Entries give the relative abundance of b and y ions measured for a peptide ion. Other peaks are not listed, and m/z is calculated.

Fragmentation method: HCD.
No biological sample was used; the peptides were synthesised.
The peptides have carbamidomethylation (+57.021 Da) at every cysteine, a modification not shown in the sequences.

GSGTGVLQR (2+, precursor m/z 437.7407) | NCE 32
- 145.061 → 19 <b2>
- 175.119 → 30 <y1>
- 202.082 → 2 <b3>
- 303.130 → 5 <b4>
- 303.178 → 22 <y2>
- 416.262 → 76 <y3>
- 515.330 → 25 <y4>
- 572.352 → 100 <y5>
- 673.399 → 20 <y6>
- 730.421 → 45 <y7>

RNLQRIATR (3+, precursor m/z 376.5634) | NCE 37
- 175.119 → 100 <y1>
- 271.151 → 41 <b2>
- 276.167 → 15 <y2>
- 334.701 → 19 <b5(2+)>
- 347.204 → 50 <y3>
- 384.235 → 30 <b3>
- 429.269 → 12 <y7(2+)>
- 460.288 → 44 <y4>
- 486.291 → 20 <y8(2+)>
- 512.294 → 26 <b4>

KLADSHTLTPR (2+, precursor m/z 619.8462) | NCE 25
- 175.119 → 9 <y1>
- 242.186 → 11 <b2>
- 272.172 → 26 <y2>
- 313.223 → 8 <b3>
- 373.219 → 27 <y3>
- 406.225 → 4 <y7(2+)>
- 428.250 → 41 <b4>
- 463.738 → 4 <y8(2+)>
- 486.303 → 11 <y4>
- 499.257 → 61 <y9(2+)>
- 515.282 → 8 <b5>
- 555.799 → 100 <y10(2+)>
- 587.351 → 28 <y5>
- 652.341 → 17 <b6>
- 724.410 → 24 <y6>
- 753.389 → 6 <b7>
- 811.442 → 52 <y7>
- 866.473 → 14 <b8>
- 926.469 → 27 <y8>
- 967.521 → 19 <b9>
- 997.506 → 65 <y9>
- 1110.590 → 23 <y10>

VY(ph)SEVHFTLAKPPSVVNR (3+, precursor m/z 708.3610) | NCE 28
- 175.119 → 3 <y1>
- 336.195 → 8 <y6(2+)>
- 343.105 → 12 <b2>
- 384.722 → 100 <y7(2+)>
- 448.769 → 8 <y8(2+)>
- 522.215 → 12 <b8(2+)>
- 559.180 → 3 <b4>
- 574.331 → 3 <y5>
- 578.757 → 5 <b9(2+)>
- 614.276 → 4 <b10(2+)>
- 664.888 → 5 <y12(2+)>
- 671.383 → 34 <y6>
- 678.323 → 4 <b11(2+)>
- 726.850 → 11 <b12(2+)>
- 733.417 → 16 <y13(2+)>
- 768.436 → 91 <y7>
- 782.952 → 4 <y14(2+)>
- 795.307 → 10 <b6>
- 847.473 → 4 <y15(2+)>
- 890.989 → 21 <y16(2+)>
- 896.531 → 9 <y8>
- 942.376 → 8 <b7>
- 967.568 → 4 <y9>
- 1012.504 → 12 <y17(2+)>
- 1043.423 → 3 <b8>
- 1156.507 → 9 <b9>
- 1227.545 → 33 <b10>
- 1355.640 → 23 <b11>